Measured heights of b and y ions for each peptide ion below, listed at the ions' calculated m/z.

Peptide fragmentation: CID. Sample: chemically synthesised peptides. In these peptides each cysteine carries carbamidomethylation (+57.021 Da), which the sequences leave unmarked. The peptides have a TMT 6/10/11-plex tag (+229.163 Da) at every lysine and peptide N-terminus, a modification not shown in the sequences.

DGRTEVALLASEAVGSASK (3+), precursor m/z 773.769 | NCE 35
1542.83;2% [b13]
1471.80;1% [b12]
1342.75;1% [b11]
1255.72;5% [b10]
1248.70;1% [y11]
1184.68;4% [b9]
1135.62;4% [y10]
1071.60;4% [b8]
1064.58;8% [y9]
988.05;11% [y18++]
977.55;5% [y8]
972.52;16% [b18++]
959.54;2% [y17++]
958.52;3% [b7]
929.00;62% [b17++]
893.48;24% [b16++]
887.48;2% [b6]
849.96;43% [b15++]
848.50;15% [y7]
830.97;1% [y15++]
821.45;83% [b14++]
788.41;2% [b5]
777.47;14% [y6]
736.40;60% [b12++]
716.91;1% [y13++]
681.40;1% [y12++]
678.40;100% [y5]
671.88;16% [b11++]
659.37;2% [b4]
628.36;36% [b10++]
621.38;30% [y4]
592.85;25% [b9++]
536.30;12% [b8++]
534.34;24% [y3]
479.76;5% [b7++]
463.31;43% [y2]
444.24;1% [b6++]
394.71;2% [b5++]
376.28;14% [y1]
345.20;6% [b1]

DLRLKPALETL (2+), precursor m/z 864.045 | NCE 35
1382.89;4% [y10]
1365.90;1% [b8]
1113.71;2% [y8]
1084.72;5% [b5]
1000.62;2% [y7]
798.50;17% [b10++]
747.97;24% [b9++]
727.47;2% [b4]
691.95;100% [y10++]
683.45;11% [b8++]
643.37;3% [y6]
635.41;6% [y9++]
626.91;6% [b7++]
614.38;2% [b3]
591.39;1% [b6++]
542.87;4% [b5++]
345.20;5% [b1]

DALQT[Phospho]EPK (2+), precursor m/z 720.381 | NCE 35
1095.56;14% [y7]
1064.49;3% [b7]
1024.53;4% [y6]
967.43;15% [b6]
911.44;2% [y5]
838.39;2% [b5]
783.39;3% [y4]
657.38;29% [b4]
602.37;67% [y3]
548.29;3% [y7++]
529.32;18% [b3]
473.33;100% [y2]
456.23;1% [y5++]
416.23;11% [b2]
376.28;20% [y1]
345.20;21% [b1]

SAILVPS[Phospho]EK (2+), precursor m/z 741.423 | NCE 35
1106.57;5% [b8]
1094.61;1% [y7]
981.52;3% [y6]
977.53;2% [b7]
868.44;2% [y5]
810.53;1% [b6]
769.37;15% [y4]
713.48;100% [b5]
672.32;16% [y3]
614.41;14% [b4]
583.33;1% [y8++]
505.32;14% [y2]
501.32;7% [b3]
388.24;4% [b2]
376.28;15% [y1]
317.20;2% [b1]

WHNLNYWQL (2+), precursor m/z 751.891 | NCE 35
1243.62;13% [b7]
1057.54;16% [b6]
894.48;7% [b5]
780.44;6% [b4]
723.35;2% [y5]
686.34;100% [b8++]
667.35;3% [b3]
622.31;21% [b7++]
609.30;3% [y4]
553.31;3% [b2]
529.27;13% [b6++]
447.74;4% [b5++]
446.24;4% [y3]
416.25;1% [b1]
260.16;2% [y2]

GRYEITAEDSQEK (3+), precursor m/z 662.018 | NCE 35
1264.64;1% [b9]
1249.65;2% [y9]
1149.61;4% [b8]
1136.56;2% [y8]
1035.52;4% [y7]
1020.57;1% [b7]
964.48;5% [y6]
949.53;3% [b6]
849.43;1% [y12++]
848.48;12% [b5]
835.44;18% [y5]
804.89;20% [b12++]
771.38;1% [y11++]
740.37;15% [b11++]
735.40;3% [b4]
720.41;47% [y4]
689.85;2% [y10++]
676.34;8% [b10++]
633.38;47% [y3]
632.82;100% [b9++]
625.33;31% [y9++]
606.36;5% [b3]
575.31;22% [b8++]
568.79;4% [y8++]
518.26;1% [y7++]
510.79;9% [b7++]
505.32;24% [y2]
482.74;3% [y6++]
475.27;11% [b6++]
443.29;2% [b2]
424.75;4% [b5++]
376.28;24% [y1]
368.20;8% [b4++]
317.19;2% [y3++]
287.19;2% [b1]
253.16;2% [y2++]

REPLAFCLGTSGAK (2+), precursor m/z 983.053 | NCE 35
1589.83;31% [b13]
1579.84;18% [y13]
1518.79;7% [b12]
1461.77;9% [b11]
1450.79;54% [y12]
1374.74;7% [b10]
1353.74;3% [y11]
1273.69;9% [b9]
1240.66;34% [y10]
1216.67;16% [b8]
1169.62;23% [y9]
1103.59;4% [b7]
1022.55;34% [y8]
943.56;64% [b6]
862.52;41% [y7]
796.49;43% [b5]
795.42;31% [b13++]
790.42;16% [y13++]
759.90;12% [b12++]
749.44;61% [y6]
731.39;19% [b11++]
725.90;14% [y12++]
725.45;20% [b4]
692.41;30% [y5]
687.87;9% [b10++]
677.37;7% [y11++]
637.35;1% [b9++]
620.83;3% [y10++]
612.37;3% [b3]
608.84;4% [b8++]
591.37;34% [y4]
585.31;3% [y9++]
552.30;1% [b7++]
515.31;38% [b2]
511.78;4% [y8++]
504.33;53% [y3]
447.31;11% [y2]
386.27;28% [b1]
376.28;100% [y1]

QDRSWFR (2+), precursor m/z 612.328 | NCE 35
1049.54;28% [b6]
902.47;2% [b5]
866.43;3% [y6]
751.40;53% [y5]
716.39;4% [b4]
629.36;10% [b3]
595.30;52% [y4]
525.27;35% [b6++]
508.27;7% [y3]
473.26;100% [b2]
451.74;5% [b5++]
433.72;2% [y6++]
376.20;17% [y5++]
358.70;2% [b4++]
358.23;6% [b1]
322.19;3% [y2]
175.12;5% [y1]